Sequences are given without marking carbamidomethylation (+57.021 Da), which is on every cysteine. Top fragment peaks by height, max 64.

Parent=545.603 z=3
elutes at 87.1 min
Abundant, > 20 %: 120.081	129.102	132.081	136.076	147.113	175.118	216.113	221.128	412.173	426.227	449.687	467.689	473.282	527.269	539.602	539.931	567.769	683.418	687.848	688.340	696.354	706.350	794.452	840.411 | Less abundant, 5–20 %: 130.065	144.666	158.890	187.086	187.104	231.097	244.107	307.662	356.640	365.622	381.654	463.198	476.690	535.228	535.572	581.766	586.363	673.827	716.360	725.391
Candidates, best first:
- GWDNALKEPLAINR with a calcium ion in place of two protons (+37.947 Da) (unlocalised) [very likely, 90%]
Source protein: Oligoendopeptidase F (BATR1942_14395, A0ABN3ZHZ2) | Measured neutral mass: 1633.787 Da
Assigned peaks:
412.173,b7++
683.418,y6
696.354,y12++
473.282,y4
175.118,y1
216.113,a2
539.931,precursor-NH3+++
794.452,y7-H2O
539.602,precursor-H2O+++
687.848,y12-NH3++
467.689,b8-H2O++
586.363,y5
244.107,b2
673.827,b12++
581.766,b10++
476.690,b8++

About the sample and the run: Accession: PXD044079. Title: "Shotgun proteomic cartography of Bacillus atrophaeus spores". The sample was prepared from Bacillus atrophaeus ATCC 9372. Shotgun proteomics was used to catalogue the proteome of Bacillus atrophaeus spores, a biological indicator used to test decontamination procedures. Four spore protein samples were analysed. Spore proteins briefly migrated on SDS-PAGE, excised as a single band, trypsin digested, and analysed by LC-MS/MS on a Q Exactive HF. Sample details: strain: ATCC 9372; material: spores; extract: SDS-PAGE single band, trypsin digest. The peptides come from proteins digested with trypsin. Instrument used: Q Exactive HF.